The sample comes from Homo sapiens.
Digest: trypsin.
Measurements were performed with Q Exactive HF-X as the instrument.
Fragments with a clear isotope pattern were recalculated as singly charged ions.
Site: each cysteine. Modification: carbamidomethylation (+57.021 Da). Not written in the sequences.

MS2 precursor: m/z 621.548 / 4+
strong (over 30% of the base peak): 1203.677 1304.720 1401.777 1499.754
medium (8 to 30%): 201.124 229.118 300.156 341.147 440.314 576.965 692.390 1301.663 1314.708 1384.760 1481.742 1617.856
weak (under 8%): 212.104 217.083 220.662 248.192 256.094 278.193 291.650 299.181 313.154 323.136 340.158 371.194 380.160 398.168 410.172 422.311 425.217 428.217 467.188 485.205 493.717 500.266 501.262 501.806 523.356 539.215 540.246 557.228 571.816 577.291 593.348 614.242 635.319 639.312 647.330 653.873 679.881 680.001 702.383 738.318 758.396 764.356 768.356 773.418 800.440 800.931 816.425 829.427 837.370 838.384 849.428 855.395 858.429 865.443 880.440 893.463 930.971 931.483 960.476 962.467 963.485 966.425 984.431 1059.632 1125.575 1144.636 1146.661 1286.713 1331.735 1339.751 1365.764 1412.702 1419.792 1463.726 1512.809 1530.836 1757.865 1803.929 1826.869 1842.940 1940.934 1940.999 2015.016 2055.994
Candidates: {"VEAAGPGGESEPTGSGGTLAHT[+79.9663]PR[+6.0201]R[+6.0201]": "98%"}
Modified residues: phosphorylation on T22, a heavy SILAC label on R24 and a heavy SILAC label on R25 | Calculated mass: 2482.1641 Da | Intensity explained: 66% | Bonds covered: 12 of 24 | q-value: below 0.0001 | Source protein: Histone-lysine N-methyltransferase 2B (KMT2B, Q9UMN6) | Residues: 927-951 | Protein's organism: Homo sapiens | Observed mass: 2482.163 Da | Order not fixed by the main ion series: V1-E2, P6-G8, P12-T13, G14-L19, H21-T22, P23-R25
Ion assignments:
a2 201.124
int. GPG 212.104
int. ES 217.083
y3^2 220.662
b2 229.118
b3 300.156
int. PGGE 341.147
b4 371.194
b5 428.217
y3 440.314
y9-H3PO4^2 501.806
y4-H3PO4 523.356
b8 639.312
y5 758.396
b9 768.356
y6 829.427
b10-H2O 837.370
y16-H2O^2 849.428
b10 855.395
y16^2 858.429
y19-H3PO4^2 930.971
b11-H2O 966.425
b11 984.431
y10-H3PO4 1059.632
y11-H3PO4 1146.661
y12-H3PO4 1203.677
y12 1301.663
y13-H3PO4 1304.720
y14-H3PO4 1401.777
y14-H2O 1481.742
y14 1499.754
y15-H3PO4 1530.836
y16-H3PO4 1617.856
y18-H3PO4 1803.929
y17-H2O 1826.869
y19-H2O 1940.934
y21-H3PO4 2015.016
y20 2055.994